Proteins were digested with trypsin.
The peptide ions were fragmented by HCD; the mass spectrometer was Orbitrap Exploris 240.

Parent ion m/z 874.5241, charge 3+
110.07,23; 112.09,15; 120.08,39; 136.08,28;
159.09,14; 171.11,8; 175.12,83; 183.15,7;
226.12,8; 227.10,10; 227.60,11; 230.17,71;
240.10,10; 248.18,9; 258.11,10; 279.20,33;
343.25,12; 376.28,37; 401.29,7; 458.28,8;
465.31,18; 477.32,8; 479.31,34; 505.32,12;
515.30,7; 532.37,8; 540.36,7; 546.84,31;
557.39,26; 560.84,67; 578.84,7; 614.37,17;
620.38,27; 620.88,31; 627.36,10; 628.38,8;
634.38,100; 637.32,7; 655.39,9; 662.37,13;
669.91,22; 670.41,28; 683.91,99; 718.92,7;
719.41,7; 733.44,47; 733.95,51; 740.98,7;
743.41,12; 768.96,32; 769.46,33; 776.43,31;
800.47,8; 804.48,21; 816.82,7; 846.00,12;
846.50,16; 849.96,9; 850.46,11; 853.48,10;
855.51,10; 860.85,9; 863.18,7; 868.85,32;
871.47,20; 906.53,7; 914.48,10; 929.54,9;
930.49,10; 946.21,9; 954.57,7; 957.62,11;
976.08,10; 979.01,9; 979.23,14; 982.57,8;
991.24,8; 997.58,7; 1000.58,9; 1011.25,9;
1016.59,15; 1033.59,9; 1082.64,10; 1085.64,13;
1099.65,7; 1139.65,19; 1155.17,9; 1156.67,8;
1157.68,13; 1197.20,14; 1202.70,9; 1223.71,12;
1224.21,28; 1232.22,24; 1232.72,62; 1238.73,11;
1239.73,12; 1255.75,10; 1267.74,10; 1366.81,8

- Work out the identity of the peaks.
  immonium R-NH3 at 112.09; immonium F at 120.08; immonium Y at 136.08; int(VA) at 171.11; y1 at 175.12; cleaved tag at 230.17; int(QE-H2O) at 240.10; int(QE) at 258.11; y4²⁺ at 279.20; b1 at 343.25; b4²⁺ at 479.31; y4-NH3 at 540.36; y4 at 557.39; b5²⁺ at 560.84; y10²⁺ at 578.84; y11²⁺ at 628.38; b6²⁺ at 634.38; y5-NH3 at 655.39; b7²⁺ at 683.91; b8²⁺ at 733.44; b8²⁺ iso1 at 733.95; b9²⁺ at 768.96; b9²⁺ iso1 at 769.46; y6 at 800.47; b10²⁺ at 804.48; b11-H2O²⁺ at 846.00; b11-H2O²⁺ iso1 at 846.50; p-NH3³⁺ at 868.85; b4 at 957.62; y8-NH3 at 997.58; y9 at 1085.64; y10-NH3 at 1139.65; y10 at 1156.67; b17²⁺ at 1224.21; y11-NH3 at 1238.73; y11-NH3 iso1 at 1239.73; y11 at 1255.75; b6 at 1267.74; b7 at 1366.81

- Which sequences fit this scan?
  [TMT6plex]-LK[TMT6plex]QEYFVVAATLQDIIRR
Match probability: 99%

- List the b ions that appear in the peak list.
  b1, b4, b5, b6, b7, b8, b9, b10 and b17.

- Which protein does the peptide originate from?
  Glycogen phosphorylase, muscle form (Pygm, Q9WUB3), residues 294 to 311; number of other genes with the same peptide: 2.

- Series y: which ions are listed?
  y1, y4, y6, y9, y10 and y11.

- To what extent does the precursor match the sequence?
  Theoretical m/z = 874.5230, thus error = +1.3 ppm.